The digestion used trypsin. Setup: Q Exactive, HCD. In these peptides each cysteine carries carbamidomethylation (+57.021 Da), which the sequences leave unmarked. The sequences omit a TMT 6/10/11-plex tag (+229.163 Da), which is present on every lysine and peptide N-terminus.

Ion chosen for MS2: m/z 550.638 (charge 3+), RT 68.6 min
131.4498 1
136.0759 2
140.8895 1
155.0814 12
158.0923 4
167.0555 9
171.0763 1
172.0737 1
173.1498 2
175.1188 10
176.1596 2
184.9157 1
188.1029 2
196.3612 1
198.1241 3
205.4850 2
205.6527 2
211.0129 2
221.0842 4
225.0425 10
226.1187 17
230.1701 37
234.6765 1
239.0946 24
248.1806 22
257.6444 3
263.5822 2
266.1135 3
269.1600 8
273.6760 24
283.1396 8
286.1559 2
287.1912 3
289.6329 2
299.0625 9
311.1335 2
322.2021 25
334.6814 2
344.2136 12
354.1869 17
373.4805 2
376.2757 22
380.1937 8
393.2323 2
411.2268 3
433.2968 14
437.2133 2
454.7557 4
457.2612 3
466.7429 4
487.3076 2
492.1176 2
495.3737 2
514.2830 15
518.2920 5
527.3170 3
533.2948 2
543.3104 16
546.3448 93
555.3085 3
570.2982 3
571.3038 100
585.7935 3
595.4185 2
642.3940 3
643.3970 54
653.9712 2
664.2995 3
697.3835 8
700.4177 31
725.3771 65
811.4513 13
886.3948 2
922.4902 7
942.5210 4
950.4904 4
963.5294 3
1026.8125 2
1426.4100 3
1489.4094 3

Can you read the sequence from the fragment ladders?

Precursor: m/z 550.638; charge: 3+; neutral mass: 1648.892 Da.

y ions: C-terminus first, starting mass water plus a proton (19.018):
y1 376.2757: +357.2579 = K(+229.16)
y2 433.2968: +57.0211 = G
y3 546.3448: +113.0480 = P(+15.99)
y4 643.3970: +97.0522 = P
y5 700.4177: +57.0207 = G
Whole peptide (MH+) minus the last y ion: 949.48 = an unassigned stretch

Beginning at a proton (1.007), read the b ions from the N-terminus:
b1 287.1912: +286.1839 = G with the terminal +229.16
b2 344.2136: +57.0224 = G
b3 457.2612: +113.0476 = P(+15.99)
b4 514.2830: +57.0218 = G
b5 571.3038: +57.0208 = G
b7 725.3771: +154.0733 = a gap that fits G + P (order open)
b9 950.4904: +225.1133 = a gap that fits P + Q (order open)

That gives GGP(ox)GG[gap 154.0733][gap 225.1133]GPP(ox)GK; these steps do not settle the rest.

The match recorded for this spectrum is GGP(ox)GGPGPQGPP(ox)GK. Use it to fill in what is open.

PG weighs 154.074, for the gap of 154.0733.
PQ weighs 225.111, for the gap of 225.1133.
Calculated mass 1648.894 Da; observed 1648.892 Da.

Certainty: very likely, 90%
Peak identities: 376.2757 (y1+); 433.2968 (y2+); 546.3448 (y3+); 273.6760 (y3++); 643.3970 (y4+); 322.2021 (y4++); 700.4177 (y5+); 287.1912 (b1+); 344.2136 (b2+); 457.2612 (b3+); 514.2830 (b4+); 571.3038 (b5+); 725.3771 (b7+); 950.4904 (b9+); 811.4513 (y6-NH3+); 454.7557 (y7-NH3++); 543.3104 (a5+); 697.3835 (a7+); 922.4902 (a9+); 155.0814 (int. GP); 171.0763 (int. GP(ox)); 198.1241 (int. PQ-CO); 226.1187 (int. PQ); 283.1396 (int. GPQ); 380.1937 (int. PGPQ); 437.2133 (int. PGPQG); 230.1701 (tag ion)